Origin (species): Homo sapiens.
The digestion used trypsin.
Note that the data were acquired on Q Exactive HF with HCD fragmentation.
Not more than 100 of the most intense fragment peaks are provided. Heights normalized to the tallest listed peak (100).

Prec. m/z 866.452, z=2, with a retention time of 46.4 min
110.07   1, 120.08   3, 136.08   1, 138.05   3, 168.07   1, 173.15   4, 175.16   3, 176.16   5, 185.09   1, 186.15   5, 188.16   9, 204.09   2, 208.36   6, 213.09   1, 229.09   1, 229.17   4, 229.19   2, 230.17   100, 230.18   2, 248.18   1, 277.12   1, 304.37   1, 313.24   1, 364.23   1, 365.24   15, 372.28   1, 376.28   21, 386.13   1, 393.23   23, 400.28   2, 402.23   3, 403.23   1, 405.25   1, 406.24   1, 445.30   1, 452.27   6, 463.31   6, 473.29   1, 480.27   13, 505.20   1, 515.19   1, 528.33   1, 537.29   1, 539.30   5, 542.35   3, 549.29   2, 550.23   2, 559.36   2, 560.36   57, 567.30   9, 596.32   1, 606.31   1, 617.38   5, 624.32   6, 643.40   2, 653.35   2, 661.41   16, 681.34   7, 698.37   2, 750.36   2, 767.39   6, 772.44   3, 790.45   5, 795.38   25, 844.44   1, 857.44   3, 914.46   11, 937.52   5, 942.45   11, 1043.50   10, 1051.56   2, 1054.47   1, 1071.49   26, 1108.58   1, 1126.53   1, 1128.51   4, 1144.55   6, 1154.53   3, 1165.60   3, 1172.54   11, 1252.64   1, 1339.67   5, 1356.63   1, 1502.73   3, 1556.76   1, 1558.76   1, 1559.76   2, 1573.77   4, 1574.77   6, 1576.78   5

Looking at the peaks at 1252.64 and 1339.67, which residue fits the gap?
The gap is 87.03, which matches serine (S), residue mass 87.03.

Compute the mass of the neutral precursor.
The value is 1730.889 Da, the product of (m/z − 1.00728) and 2.

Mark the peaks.
immonium F	120.08
immonium Y	136.08
internal PS	185.09
internal GGN	229.09
tag ion	230.17
internal FE	277.12
a1	365.24
y1	376.28
b1	393.23
y2-H2O	445.30
a2	452.27
y2	463.31
b2	480.27
a3	539.30
y3-H2O	542.35
b3-H2O	549.29
y3	560.36
b3	567.30
a4	596.32
b4-H2O	606.31
b4	624.32
y4-H2O	643.40
a5	653.35
y4	661.41
b5	681.34
a6	767.39
y5-H2O	772.44
y5	790.45
b6	795.38
p-H2O^2	857.44
a7	914.46
y6	937.52
b7	942.45
a8	1043.50
y7	1051.56
b8-NH3	1054.47
b8	1071.49
y8	1108.58
a9	1144.55
b9-H2O	1154.53
y9	1165.60
b9	1172.54
y10	1252.64
y11	1339.67
b11	1356.63

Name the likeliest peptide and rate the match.
(tmt)-YSSGGNFETPSK(tmt), probability 0.99

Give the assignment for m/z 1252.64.
The peak at m/z 1252.64 is assigned to y10, which represents the last 10 residues (SGGNFETPSK), charge 1+.